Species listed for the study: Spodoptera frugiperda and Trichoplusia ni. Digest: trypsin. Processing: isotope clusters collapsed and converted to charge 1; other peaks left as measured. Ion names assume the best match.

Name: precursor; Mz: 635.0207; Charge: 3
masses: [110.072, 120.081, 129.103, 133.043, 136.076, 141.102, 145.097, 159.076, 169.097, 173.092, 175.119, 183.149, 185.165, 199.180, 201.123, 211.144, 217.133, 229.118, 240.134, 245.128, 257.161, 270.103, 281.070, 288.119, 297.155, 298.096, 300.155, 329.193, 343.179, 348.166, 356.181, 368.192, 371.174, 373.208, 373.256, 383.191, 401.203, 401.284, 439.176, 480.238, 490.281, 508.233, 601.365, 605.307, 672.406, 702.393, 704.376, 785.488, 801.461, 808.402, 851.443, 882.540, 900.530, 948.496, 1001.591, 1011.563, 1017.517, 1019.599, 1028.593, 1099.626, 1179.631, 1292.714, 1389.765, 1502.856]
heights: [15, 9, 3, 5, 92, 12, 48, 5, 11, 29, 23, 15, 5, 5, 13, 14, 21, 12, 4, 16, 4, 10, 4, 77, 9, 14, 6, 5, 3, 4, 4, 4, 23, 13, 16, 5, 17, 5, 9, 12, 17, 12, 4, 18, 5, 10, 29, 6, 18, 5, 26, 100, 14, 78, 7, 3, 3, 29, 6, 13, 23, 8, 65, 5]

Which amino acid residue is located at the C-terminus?
That is arginine (R).

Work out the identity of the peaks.
- 175.119: y1 +R
- 373.256: y3 +VV
- 601.365: y5 +LD
- 672.406: y6 +A
- 785.488: y7 +L
- 882.540: y8 +P
- 1019.599: y9 +H
- 1179.631: y10 +C(cam)
- 1292.714: y11 +L
- 1389.765: y12 +P
- 1502.856: y13 +I
- 173.092: b2 +TA
- 288.119: b3 +D
- 401.203: b4 +L
- 257.161: y2-NH3
- 1001.591: y9-H2O
- 383.191: b4-H2O
- 145.097: a2
- 373.208: a4
- 183.149: IP-CO internal
- 201.123: DL-CO internal
- 211.144: IP internal
- 229.118: DL internal
- 270.103: C(cam)H-CO internal
- 298.096: C(cam)H internal
- 300.155: ADL internal
- 371.174: PLC(cam) internal
- 508.233: PLC(cam)H internal
- 110.072: imm(H)
- 133.043: imm(C(cam))

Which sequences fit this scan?
  TADLIPLC(cam)HPLALDVVR: 99%

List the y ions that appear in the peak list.
y1, y3, y5, y6, y7, y8, y9, y10, y11, y12 and y13.

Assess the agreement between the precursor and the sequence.
The error is +0.3 ppm relative to the theoretical m/z of 635.0205.

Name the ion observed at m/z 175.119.
The peak at m/z 175.119 is y1: the last residue (R), charge 1+.